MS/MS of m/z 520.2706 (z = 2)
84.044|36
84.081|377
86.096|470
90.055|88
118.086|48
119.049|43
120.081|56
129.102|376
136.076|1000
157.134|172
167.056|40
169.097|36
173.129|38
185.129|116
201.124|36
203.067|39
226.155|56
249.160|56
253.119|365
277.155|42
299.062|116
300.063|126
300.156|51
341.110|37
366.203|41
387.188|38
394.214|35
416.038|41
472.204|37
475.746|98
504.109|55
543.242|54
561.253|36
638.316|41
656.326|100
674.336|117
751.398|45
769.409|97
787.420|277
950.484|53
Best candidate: ALDSSSILYA - very high, 99%
PTMs: none
Intensity explained: 66%
Bonds covered: 7 of 9
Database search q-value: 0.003
Protein: TBC1 domain family member 15 (TBC1D15, Q8TC07)
Protein's organism: Homo sapiens
Neutral mass: 1038.527 Da
Peak annotations: 86.096 [L/I immonium], 90.055 [y1], 136.076 [Y immonium], 157.134 [a2], 173.129 [SI-CO internal], 185.129 [b2], 201.124 [SI internal], 203.067 [DS internal], 249.160 [LY-CO internal], 253.119 [y2], 277.155 [LY internal], 300.156 [b3], 366.203 [y3], 387.188 [b4], 543.242 [b6-H2O], 561.253 [b6], 656.326 [b7-H2O], 674.336 [b7], 769.409 [b8-H2O], 787.420 [b8], 950.484 [b9]

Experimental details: Taxon: Homo sapiens. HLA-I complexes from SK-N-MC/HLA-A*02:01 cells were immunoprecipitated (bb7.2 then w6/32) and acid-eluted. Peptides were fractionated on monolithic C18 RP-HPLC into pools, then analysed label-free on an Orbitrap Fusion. Recorded for this sample: run type: fraction series; strain: SK-N-MC expressing HLA-A*02:01; material: cells; health: Ewing sarcoma; treatment: interferon gamma; dose: 100 IU/mL; time: 24 h; extract: HLA class I peptides (bb7.2 immunoprecipitation); fraction: 10. Digestion: none; peptides measured without protease treatment. Fragmentation: HCD; instrument: Orbitrap Fusion.